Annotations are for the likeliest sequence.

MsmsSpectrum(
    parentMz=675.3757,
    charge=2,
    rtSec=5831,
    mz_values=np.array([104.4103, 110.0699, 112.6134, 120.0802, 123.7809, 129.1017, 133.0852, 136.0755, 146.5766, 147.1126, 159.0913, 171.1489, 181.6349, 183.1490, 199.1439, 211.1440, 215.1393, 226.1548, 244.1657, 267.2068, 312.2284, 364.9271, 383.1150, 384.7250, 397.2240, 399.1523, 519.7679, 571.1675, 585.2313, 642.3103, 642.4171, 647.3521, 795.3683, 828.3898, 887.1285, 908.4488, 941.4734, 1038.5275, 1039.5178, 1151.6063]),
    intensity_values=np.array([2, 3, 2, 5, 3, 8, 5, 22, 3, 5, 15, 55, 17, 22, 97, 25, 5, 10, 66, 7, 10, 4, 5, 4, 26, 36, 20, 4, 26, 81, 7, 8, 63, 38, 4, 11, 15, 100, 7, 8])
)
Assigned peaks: 129.1017 is y1-H2O+, 147.1126 is y1+, 159.0913 is W immonium, 171.1489 is a2+, 183.1490 is int(IP-CO), 199.1439 is b2+, 211.1440 is int(IP), 226.1548 is y2-H2O+, 244.1657 is y2+, 312.2284 is b3+, 397.2240 is int(PLW), 399.1523 is int(PEGD), 519.7679 is y9++, 642.3103 is y6+, 828.3898 is y7+, 941.4734 is y8+, 1038.5275 is y9+, 1151.6063 is y10+
Likeliest peptide: VVIPLWPEGDPK (99%)
Formula: C65H100N14O17
Precursor error: -1.7 ppm
Explained intensity: 75%
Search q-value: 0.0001
Neutral mass: 1348.737 Da

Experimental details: The specimen is from Arabidopsis thaliana. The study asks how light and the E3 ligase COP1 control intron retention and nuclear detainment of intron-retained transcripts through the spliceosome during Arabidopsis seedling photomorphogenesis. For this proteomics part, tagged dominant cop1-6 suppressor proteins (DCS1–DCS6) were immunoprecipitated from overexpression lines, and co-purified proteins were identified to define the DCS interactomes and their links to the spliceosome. The sample: genotype: DCS1 overexpression (YFP tag); treatment: immunoprecipitation bait DCS1 (YFP tag). Proteins were subjected to digestion with trypsin. How were the spectra acquired? On Orbitrap Fusion, using HCD.